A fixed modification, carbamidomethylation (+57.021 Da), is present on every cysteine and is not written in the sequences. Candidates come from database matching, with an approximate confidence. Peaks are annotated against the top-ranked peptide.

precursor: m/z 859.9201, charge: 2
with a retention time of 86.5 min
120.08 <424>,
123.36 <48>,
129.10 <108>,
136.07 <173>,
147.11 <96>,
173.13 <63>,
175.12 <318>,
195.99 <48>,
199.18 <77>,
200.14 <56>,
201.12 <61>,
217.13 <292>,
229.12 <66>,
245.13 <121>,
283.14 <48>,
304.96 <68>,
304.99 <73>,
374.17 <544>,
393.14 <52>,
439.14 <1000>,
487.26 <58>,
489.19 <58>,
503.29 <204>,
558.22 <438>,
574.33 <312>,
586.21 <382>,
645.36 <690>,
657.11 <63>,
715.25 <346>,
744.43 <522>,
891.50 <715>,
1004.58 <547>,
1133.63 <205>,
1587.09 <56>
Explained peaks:
* 175.12 = y1
* 503.29 = y4
* 574.33 = y5
* 645.36 = y6
* 744.43 = y7
* 891.50 = y8
* 1004.58 = y9
* 1133.63 = y10
* 439.14 = b4
* 586.21 = b5
* 715.25 = b6
* 558.22 = a5
* 217.13 = internal PF-CO
* 245.13 = internal PF
* 374.17 = internal PFE
* 487.26 = internal PFEL
* 120.08 = Imm-F
What it could be: {"[Gln->pyro-Glu]-QDDPFELFVAATNIR": "high"}
Molecular formula: C78H115N19O25
Calculated monoisotopic mass: 1717.8312 Da
Mass error: -3.2 ppm
Bond coverage: 9 of 14
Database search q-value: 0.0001
Protein match: RNA cytidine acetyltransferase (Nat10, Q8K224)
Observed mass: 1717.826 Da

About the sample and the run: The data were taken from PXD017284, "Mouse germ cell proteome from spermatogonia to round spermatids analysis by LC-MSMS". Derived from Mus musculus. Conditions of this sample: material: male germ cells; fraction: fraction 3. Protease for the digest: trypsin. Mass spectrometer: Q Exactive HF. Fragmentation method: HCD.